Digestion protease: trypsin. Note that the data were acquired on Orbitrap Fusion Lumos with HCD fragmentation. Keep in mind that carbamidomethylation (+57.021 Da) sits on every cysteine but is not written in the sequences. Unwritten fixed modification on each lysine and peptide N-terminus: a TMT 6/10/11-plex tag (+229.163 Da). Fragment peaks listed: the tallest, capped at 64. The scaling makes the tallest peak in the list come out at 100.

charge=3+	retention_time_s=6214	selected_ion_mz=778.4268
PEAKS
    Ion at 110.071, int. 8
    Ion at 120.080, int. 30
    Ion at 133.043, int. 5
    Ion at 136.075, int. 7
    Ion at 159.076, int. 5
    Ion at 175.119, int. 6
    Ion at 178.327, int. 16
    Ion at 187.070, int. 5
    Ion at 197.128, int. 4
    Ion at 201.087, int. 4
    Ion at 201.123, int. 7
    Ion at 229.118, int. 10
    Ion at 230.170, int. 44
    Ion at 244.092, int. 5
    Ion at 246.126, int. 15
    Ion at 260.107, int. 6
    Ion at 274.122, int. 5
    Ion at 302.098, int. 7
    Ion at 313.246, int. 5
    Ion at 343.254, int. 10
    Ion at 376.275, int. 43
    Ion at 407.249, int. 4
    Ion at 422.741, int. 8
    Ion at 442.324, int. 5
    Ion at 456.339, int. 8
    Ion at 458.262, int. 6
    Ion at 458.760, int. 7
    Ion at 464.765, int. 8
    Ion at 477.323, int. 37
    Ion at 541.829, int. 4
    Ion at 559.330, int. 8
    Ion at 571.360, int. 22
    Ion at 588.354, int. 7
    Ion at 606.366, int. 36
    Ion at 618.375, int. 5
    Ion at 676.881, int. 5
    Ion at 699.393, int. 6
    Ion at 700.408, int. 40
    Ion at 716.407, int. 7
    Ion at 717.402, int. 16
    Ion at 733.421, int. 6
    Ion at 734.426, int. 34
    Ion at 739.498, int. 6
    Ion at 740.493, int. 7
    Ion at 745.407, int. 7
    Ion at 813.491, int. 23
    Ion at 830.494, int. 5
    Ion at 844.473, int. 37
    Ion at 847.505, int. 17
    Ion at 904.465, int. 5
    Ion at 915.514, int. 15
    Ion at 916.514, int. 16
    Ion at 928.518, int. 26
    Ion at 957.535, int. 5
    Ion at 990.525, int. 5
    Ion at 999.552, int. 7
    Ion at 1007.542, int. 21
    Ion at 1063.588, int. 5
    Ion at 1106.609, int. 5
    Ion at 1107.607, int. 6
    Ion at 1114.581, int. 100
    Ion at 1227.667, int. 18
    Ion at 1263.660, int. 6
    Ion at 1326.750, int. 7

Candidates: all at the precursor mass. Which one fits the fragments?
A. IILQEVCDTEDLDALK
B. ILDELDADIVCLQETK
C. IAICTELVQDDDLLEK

Answer: B
In terms of matched b and y ions, the counts are 3 for A, 16 for B and 2 for C.

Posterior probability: 0.99
Annotation: immonium C(cam) at 133.043; int. DA-CO at 159.076; int. DA at 187.070; int. LD-CO at 201.123; int. LD at 229.118; tag ion at 230.170; int. CL-CO at 246.126; int. VC at 260.107; int. CL at 274.122; int. DAD at 302.098; b1 at 343.254; y1 at 376.275; b2 at 456.339; y2 at 477.323; b3 at 571.360; y3-H2O at 588.354; y3 at 606.366; b4 at 700.408; y4-H2O at 716.407; y4-NH3 at 717.402; y4 at 734.426; b5 at 813.491; y5 at 847.505; b6 at 928.518; b7 at 999.552; y6 at 1007.542; y7 at 1106.609; y7 isotope at 1107.607; b8 at 1114.581; b9 at 1227.667